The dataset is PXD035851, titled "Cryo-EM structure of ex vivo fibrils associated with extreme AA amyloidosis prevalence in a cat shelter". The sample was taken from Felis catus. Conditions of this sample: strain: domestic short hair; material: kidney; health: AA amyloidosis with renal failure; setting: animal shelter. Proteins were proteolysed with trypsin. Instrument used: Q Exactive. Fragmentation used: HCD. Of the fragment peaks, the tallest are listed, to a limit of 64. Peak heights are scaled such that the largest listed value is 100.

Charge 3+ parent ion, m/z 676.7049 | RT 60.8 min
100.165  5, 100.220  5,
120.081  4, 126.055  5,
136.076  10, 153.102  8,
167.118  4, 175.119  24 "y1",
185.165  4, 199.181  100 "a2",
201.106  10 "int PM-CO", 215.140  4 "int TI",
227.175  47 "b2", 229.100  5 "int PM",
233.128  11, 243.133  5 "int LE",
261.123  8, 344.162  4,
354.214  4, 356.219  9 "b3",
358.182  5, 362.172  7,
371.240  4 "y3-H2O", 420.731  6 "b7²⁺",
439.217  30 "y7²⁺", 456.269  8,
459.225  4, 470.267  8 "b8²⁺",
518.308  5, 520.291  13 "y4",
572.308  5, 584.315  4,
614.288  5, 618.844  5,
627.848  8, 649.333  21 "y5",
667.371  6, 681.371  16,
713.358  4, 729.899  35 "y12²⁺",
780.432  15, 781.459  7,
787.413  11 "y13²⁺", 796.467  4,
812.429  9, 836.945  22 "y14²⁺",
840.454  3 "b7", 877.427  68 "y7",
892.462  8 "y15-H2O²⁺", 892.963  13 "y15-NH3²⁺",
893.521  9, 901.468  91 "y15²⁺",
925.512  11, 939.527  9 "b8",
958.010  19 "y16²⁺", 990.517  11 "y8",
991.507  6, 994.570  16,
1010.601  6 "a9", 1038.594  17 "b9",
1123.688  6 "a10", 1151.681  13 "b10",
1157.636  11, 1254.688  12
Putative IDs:
1) LLEVDNRVVLPMEMTIR (prob. 99%)
PTMs: none; Elemental formula: C88H154N24O26S2; Share of listed intensity explained: 71%; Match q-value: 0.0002; Order not shown by the fragments: N6-R7, P11-M12, M14-I16
Apparently also in the isolation window: PPYTIVYFPVR (2+), giving b4 (459.225); y4 (518.308); b5 (572.308); y5 (681.371); y7 (893.521); y8 (994.570); y9 (1157.636); y10 (1254.688)